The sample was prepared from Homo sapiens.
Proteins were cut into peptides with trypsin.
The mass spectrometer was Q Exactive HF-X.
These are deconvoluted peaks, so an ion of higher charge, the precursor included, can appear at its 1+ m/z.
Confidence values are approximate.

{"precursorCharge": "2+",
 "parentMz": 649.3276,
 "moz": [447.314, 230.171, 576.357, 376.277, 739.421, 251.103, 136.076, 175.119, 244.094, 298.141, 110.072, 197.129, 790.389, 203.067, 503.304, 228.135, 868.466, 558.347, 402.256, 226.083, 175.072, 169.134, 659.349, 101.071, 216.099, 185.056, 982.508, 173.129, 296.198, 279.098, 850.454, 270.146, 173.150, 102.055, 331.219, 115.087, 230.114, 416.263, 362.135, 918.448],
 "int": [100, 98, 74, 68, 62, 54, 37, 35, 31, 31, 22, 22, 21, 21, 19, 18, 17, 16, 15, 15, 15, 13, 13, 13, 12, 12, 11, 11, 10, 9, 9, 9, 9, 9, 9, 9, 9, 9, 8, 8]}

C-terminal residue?
Lysine [K].

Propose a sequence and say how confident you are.
* DSLNEYEAK(tmt), 99%

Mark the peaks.
102.055: E immonium, 136.076: Y immonium, 175.072: a2, 185.056: b2-H2O, 203.067: b2, 216.099: internal NE-CO, 226.083: internal NE-H2O, 228.135: internal LN, 230.171: cleaved tag, 244.094: internal NE, 298.141: b3-H2O, 376.277: y1, 447.314: y2, 558.347: y3-H2O, 576.357: y3, 739.421: y4, 850.454: y5-H2O, 868.466: y5, 982.508: y6

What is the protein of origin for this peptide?
Laminin subunit alpha-3 (LAMA3, Q16787), residues 2026 to 2034.

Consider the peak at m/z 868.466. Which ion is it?
m/z 868.466: y5, the last 5 residues (EYEAK), charge 1+.